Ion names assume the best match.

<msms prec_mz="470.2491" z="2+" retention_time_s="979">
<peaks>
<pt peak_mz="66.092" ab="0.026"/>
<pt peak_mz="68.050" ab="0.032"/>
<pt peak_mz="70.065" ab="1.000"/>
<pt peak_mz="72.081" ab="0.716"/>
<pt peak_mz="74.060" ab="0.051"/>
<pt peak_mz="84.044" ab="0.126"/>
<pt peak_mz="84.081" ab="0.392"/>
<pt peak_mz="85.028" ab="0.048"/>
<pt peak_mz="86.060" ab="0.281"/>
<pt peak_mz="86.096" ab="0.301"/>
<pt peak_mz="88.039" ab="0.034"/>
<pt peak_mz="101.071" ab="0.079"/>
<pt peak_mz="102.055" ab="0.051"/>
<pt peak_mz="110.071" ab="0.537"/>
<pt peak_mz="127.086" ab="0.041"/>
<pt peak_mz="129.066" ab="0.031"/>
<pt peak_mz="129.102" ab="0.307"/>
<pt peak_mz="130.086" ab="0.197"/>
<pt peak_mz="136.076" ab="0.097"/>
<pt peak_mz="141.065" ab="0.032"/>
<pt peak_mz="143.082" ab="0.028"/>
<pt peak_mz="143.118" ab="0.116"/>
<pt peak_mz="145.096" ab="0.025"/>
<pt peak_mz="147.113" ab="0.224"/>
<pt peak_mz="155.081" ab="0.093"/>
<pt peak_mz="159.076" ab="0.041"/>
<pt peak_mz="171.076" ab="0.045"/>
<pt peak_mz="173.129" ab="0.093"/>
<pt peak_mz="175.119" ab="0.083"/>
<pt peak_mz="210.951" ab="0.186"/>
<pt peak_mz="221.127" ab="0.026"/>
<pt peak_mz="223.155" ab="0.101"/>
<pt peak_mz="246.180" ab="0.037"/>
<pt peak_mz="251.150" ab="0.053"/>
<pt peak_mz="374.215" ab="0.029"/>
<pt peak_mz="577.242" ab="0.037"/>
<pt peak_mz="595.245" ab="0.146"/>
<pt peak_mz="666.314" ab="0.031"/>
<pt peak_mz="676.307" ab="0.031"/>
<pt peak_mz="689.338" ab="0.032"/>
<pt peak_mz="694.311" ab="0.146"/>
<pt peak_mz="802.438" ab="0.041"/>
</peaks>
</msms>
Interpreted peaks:
- y1, 147.113
- y2, 246.180
- y6, 689.338
- y7, 802.438
- b2, 251.150
- b5, 595.245
- b6, 694.311
- y1-H2O, 129.102
- y1-NH3, 130.086
- b5-H2O, 577.242
- b6-H2O, 676.307
- a2, 223.155
- a6, 666.314
- immonium V, 72.081
- immonium K-NH3, 84.081
- immonium L/I, 86.096
- immonium D, 88.039
- immonium H, 110.071
Likeliest peptide: HLNDDVVK [0.99]
Modifications: none
Explained intensity: 56%
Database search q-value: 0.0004
From protein: Caveolin-1 (CAV1, Q03135)
Taxon: Homo sapiens
Residues whose order the peaks leave open: N3-D5

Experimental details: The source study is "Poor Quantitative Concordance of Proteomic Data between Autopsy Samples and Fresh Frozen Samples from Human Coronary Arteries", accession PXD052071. Sample source (organism): Homo sapiens. Conditions of this sample: material: left anterior descending coronary artery, proximal segment. For digestion, trypsin was used. Instrument used: Q Exactive HF. Fragmentation used: HCD.